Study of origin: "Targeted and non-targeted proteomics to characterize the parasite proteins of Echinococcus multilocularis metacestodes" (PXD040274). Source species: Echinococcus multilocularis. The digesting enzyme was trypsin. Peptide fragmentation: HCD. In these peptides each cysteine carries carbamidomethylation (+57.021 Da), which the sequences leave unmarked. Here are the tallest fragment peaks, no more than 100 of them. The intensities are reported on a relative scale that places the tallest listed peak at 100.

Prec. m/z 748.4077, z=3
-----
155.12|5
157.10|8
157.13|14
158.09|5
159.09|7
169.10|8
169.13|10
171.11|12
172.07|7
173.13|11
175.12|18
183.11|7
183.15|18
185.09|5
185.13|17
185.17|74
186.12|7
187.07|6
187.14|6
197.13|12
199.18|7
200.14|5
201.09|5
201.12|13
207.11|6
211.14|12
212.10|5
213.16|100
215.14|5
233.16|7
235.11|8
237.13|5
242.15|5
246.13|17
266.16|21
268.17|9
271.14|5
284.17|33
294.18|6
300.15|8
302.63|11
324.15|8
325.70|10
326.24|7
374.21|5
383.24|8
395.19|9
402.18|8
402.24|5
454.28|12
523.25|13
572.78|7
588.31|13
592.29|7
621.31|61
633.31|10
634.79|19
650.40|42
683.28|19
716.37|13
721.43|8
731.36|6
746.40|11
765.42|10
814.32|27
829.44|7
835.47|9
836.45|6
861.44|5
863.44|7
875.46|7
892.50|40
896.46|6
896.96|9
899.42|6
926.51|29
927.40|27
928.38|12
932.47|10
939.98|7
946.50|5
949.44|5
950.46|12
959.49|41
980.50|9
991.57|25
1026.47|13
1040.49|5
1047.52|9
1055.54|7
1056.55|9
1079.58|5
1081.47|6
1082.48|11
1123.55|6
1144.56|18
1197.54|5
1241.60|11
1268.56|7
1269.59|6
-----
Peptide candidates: {"VLLPPEAQCMIVGNAPVAVHK": "confident"}
Formula: C100H167N27O27S2
Mass error: +2.1 ppm
Bonds covered: 10 of 20
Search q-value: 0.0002
Protein match: 39S ribosomal protein L46 mitochondrial (EmuJ_000745200, A0A068YC72)
Location: 178-198
Neutral mass: 2242.201 Da
Residues whose order the peaks leave open: V1-L2, P4-I11, P16-V17, H20-K21
Assignments: {"284.17": "y2", "383.24": "y3", "454.28": "y4", "650.40": "y6", "325.70": "y6 2+", "721.43": "y7", "835.47": "y8", "892.50": "y9", "991.57": "y10", "959.49": "y18 2+", "213.16": "b2", "326.24": "b3", "266.16": "y2-H2O", "875.46": "y9-NH3", "185.17": "a2", "268.17": "internal APV", "271.14": "internal VGN", "324.15": "internal PPE", "395.19": "internal PPEA", "523.25": "internal PPEAQ"}